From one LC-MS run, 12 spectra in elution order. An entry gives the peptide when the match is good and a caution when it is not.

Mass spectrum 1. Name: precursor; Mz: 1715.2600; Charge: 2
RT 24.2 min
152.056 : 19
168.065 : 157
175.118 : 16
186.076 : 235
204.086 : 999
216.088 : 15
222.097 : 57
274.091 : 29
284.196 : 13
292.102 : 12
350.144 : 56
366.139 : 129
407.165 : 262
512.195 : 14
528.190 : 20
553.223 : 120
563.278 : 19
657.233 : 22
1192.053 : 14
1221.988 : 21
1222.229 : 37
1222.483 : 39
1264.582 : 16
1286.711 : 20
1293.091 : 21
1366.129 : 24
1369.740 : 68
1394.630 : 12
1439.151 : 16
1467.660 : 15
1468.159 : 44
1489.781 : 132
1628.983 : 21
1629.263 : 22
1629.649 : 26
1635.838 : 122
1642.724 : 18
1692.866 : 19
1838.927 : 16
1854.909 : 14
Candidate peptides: {"AVLVNN(HexNAc6Hex3Fuc1NeuAc1)ITTGER via the M+1 peak": "very likely, 90%"}
Explained peaks:
152.056 : 19 unassigned
168.065 : 157 HexNAc-2H2O
175.118 : 16 y1
186.076 : 235 HexNAc-H2O
204.086 : 999 HexNAc
216.088 : 15 unassigned
222.097 : 57 unassigned
274.091 : 29 NeuAc-H2O
284.196 : 13 b3
292.102 : 12 NeuAc
350.144 : 56 unassigned
366.139 : 129 HexHexNAc
407.165 : 262 unassigned
512.195 : 14 HexHexNAcFuc
528.190 : 20 Hex2HexNAc
553.223 : 120 unassigned
563.278 : 19 y5
657.233 : 22 HexHexNAcNeuAc
1192.053 : 14 unassigned
1221.988 : 21 unassigned
1222.229 : 37 unassigned
1222.483 : 39 unassigned
1264.582 : 16 unassigned
1286.711 : 20 Y0
1293.091 : 21 unassigned
1366.129 : 24 unassigned
1369.740 : 68 unassigned
1394.630 : 12 unassigned
1439.151 : 16 unassigned
1467.660 : 15 unassigned
1468.159 : 44 unassigned
1489.781 : 132 Y1
1628.983 : 21 unassigned
1629.263 : 22 unassigned
1629.649 : 26 unassigned
1635.838 : 122 Y1+Fuc
1642.724 : 18 unassigned
1692.866 : 19 Y2
1838.927 : 16 Y2+Fuc
1854.909 : 14 Y3

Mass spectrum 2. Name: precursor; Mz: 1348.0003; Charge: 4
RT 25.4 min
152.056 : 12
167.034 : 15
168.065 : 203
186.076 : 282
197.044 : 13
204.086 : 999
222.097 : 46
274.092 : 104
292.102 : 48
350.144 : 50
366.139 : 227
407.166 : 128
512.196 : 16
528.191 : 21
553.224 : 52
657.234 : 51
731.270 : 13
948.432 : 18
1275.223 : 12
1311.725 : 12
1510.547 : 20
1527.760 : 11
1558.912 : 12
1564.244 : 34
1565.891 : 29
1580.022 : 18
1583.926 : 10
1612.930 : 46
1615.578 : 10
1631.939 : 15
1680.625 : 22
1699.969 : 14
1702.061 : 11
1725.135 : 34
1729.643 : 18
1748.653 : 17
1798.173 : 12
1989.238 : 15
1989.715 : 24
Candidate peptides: unidentified

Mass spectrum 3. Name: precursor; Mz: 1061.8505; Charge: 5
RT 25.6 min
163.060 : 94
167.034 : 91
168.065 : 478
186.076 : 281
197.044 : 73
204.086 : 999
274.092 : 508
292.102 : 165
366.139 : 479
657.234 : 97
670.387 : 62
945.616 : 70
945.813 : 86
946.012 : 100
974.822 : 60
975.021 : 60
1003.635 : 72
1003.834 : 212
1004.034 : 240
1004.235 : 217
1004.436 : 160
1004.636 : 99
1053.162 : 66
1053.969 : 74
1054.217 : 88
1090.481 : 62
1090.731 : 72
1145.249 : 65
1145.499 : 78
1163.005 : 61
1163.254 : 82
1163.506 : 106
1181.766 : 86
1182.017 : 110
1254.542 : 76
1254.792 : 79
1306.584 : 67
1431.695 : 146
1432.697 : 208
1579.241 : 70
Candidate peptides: no confident match

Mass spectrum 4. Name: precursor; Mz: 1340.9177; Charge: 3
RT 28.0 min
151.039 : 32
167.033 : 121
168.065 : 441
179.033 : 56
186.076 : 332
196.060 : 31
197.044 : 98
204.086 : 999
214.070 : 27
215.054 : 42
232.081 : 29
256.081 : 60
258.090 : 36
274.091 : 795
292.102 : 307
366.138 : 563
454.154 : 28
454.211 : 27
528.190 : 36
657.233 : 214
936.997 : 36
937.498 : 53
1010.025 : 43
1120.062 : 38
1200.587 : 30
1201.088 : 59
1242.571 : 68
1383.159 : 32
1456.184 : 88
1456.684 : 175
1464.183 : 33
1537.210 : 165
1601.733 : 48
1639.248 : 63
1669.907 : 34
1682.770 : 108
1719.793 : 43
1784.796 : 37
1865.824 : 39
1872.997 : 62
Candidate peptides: unassigned

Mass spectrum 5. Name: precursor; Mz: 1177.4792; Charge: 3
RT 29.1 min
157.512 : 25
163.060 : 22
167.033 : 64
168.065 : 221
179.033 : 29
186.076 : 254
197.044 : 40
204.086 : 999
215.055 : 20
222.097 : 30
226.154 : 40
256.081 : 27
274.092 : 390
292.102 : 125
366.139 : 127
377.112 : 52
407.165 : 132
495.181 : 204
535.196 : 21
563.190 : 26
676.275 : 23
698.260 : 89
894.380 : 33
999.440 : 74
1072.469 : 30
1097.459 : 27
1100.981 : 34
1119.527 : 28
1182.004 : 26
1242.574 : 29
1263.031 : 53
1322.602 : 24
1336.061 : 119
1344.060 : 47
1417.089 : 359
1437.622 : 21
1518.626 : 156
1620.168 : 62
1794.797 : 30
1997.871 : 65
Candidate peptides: {"TC(cam)DWLPKPN(HexNAc4Hex3Fuc1NeuAc1)MSASC(cam)K": "very likely, 90%"}
Explained peaks:
157.512 : 25 unassigned
163.060 : 22 unassigned
167.033 : 64 unassigned
168.065 : 221 HexNAc-2H2O
179.033 : 29 unassigned
186.076 : 254 HexNAc-H2O
197.044 : 40 unassigned
204.086 : 999 HexNAc
215.055 : 20 unassigned
222.097 : 30 unassigned
226.154 : 40 PK internal
256.081 : 27 unassigned
274.092 : 390 NeuAc-H2O
292.102 : 125 NeuAc
366.139 : 127 HexHexNAc
377.112 : 52 b3
407.165 : 132 unassigned
495.181 : 204 unassigned
535.196 : 21 a4
563.190 : 26 b4
676.275 : 23 b5
698.260 : 89 unassigned
894.380 : 33 y8
999.440 : 74 Y1^2
1072.469 : 30 Y1+Fuc^2
1097.459 : 27 unassigned
1100.981 : 34 Y2^2
1119.527 : 28 y10
1182.004 : 26 Y3^2
1242.574 : 29 unassigned
1263.031 : 53 Y4^2
1322.602 : 24 unassigned
1336.061 : 119 unassigned
1344.060 : 47 Y5^2
1417.089 : 359 unassigned
1437.622 : 21 unassigned
1518.626 : 156 unassigned
1620.168 : 62 unassigned
1794.797 : 30 Y0
1997.871 : 65 Y1

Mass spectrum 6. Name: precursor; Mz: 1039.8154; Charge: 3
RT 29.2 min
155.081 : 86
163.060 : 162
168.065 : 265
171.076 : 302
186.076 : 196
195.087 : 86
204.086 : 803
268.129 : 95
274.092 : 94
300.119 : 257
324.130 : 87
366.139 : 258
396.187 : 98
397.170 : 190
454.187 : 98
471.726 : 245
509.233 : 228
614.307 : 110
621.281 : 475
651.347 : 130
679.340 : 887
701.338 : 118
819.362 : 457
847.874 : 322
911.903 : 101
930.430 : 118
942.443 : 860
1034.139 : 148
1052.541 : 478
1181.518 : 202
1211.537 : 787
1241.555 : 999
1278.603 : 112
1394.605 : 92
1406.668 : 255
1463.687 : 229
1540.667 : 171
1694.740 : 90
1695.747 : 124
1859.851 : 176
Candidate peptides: unassigned

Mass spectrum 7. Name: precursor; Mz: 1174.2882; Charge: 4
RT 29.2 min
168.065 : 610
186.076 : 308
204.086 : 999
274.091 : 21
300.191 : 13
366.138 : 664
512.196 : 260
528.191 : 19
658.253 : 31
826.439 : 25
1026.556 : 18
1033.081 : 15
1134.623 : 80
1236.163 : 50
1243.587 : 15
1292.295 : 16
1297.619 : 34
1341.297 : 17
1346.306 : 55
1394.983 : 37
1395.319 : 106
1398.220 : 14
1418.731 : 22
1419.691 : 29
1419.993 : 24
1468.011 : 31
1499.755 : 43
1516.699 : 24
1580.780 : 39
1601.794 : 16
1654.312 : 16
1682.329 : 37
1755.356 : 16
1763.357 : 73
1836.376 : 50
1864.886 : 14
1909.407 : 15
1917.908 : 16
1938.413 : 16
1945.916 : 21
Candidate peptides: not identified

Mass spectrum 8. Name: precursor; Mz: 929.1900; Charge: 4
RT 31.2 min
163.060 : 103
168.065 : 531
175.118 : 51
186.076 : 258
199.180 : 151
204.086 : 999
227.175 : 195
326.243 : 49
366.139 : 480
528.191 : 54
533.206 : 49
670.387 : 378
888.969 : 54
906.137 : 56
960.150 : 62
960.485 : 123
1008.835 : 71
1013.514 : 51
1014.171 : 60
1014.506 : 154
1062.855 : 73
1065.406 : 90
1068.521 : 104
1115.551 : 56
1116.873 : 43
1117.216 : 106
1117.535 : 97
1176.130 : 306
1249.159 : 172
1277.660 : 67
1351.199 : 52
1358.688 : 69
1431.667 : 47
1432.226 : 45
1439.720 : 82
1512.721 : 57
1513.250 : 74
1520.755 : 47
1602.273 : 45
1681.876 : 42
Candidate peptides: {"IIVPLNNREN(HexNAc3Hex5Fuc1)ISDPTSPLR": "very likely, 90%"}
Explained peaks:
163.060 : 103 unassigned
168.065 : 531 HexNAc-2H2O
175.118 : 51 y1
186.076 : 258 HexNAc-H2O
199.180 : 151 a2
204.086 : 999 HexNAc
227.175 : 195 b2
326.243 : 49 b3
366.139 : 480 HexHexNAc
528.191 : 54 Hex2HexNAc
533.206 : 49 unassigned
670.387 : 378 y6
888.969 : 54 unassigned
906.137 : 56 Y3^3
960.150 : 62 Y4^3
960.485 : 123 Y4^3 iso1
1008.835 : 71 unassigned
1013.514 : 51 unassigned
1014.171 : 60 Y5^3
1014.506 : 154 Y5^3 iso1
1062.855 : 73 unassigned
1065.406 : 90 unassigned
1068.521 : 104 unassigned
1115.551 : 56 unassigned
1116.873 : 43 unassigned
1117.216 : 106 unassigned
1117.535 : 97 unassigned
1176.130 : 306 Y1^2
1249.159 : 172 Y1+Fuc^2
1277.660 : 67 Y2^2
1351.199 : 52 unassigned
1358.688 : 69 Y3^2
1431.667 : 47 unassigned
1432.226 : 45 unassigned
1439.720 : 82 Y4^2
1512.721 : 57 unassigned
1513.250 : 74 unassigned
1520.755 : 47 Y5^2
1602.273 : 45 unassigned
1681.876 : 42 unassigned

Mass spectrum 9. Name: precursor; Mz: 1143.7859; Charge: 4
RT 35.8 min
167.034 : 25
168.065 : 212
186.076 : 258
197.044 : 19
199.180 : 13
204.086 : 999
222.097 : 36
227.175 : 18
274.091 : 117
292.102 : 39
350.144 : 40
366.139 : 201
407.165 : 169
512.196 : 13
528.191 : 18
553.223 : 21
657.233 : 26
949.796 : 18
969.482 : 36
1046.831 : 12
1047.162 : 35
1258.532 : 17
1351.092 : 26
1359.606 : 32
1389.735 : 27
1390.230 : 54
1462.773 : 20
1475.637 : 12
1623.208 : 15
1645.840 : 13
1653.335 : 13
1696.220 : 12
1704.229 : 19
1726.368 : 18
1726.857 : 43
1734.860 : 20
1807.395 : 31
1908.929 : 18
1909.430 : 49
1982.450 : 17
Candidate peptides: no reliable match

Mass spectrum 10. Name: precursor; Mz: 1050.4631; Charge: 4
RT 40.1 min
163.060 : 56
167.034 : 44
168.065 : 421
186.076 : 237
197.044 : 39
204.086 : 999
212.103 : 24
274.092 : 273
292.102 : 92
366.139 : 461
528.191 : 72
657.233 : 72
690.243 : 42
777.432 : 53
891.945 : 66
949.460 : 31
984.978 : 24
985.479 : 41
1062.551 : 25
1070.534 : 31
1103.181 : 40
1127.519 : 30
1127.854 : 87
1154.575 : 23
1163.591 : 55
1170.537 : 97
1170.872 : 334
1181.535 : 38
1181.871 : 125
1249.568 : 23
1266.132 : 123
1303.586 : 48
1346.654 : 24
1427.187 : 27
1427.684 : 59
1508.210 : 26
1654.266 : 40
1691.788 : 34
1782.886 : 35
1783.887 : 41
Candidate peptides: none found

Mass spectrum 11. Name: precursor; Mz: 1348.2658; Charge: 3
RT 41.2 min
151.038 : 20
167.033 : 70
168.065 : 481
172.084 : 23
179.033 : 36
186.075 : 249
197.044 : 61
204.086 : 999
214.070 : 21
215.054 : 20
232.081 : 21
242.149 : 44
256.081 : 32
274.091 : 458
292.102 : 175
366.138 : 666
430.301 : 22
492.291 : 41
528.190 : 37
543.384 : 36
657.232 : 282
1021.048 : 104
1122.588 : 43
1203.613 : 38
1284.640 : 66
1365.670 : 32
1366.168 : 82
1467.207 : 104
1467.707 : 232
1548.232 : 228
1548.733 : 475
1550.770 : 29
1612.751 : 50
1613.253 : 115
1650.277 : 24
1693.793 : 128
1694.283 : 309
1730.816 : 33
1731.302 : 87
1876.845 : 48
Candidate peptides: none found

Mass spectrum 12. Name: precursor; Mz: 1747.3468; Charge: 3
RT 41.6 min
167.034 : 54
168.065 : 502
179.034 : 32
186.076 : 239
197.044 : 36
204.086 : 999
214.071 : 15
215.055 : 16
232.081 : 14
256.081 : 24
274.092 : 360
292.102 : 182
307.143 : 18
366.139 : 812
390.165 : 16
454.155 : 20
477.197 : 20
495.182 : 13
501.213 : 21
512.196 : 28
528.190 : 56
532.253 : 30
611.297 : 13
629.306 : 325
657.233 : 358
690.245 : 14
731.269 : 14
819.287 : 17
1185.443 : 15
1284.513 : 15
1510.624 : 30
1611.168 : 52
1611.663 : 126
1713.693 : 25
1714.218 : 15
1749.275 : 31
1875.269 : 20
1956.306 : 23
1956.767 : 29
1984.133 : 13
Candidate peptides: unknown

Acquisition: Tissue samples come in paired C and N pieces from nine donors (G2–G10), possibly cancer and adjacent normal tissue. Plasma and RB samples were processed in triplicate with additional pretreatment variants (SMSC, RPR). Cleavage enzyme: trypsin. Ion dissociation was performed by HCD.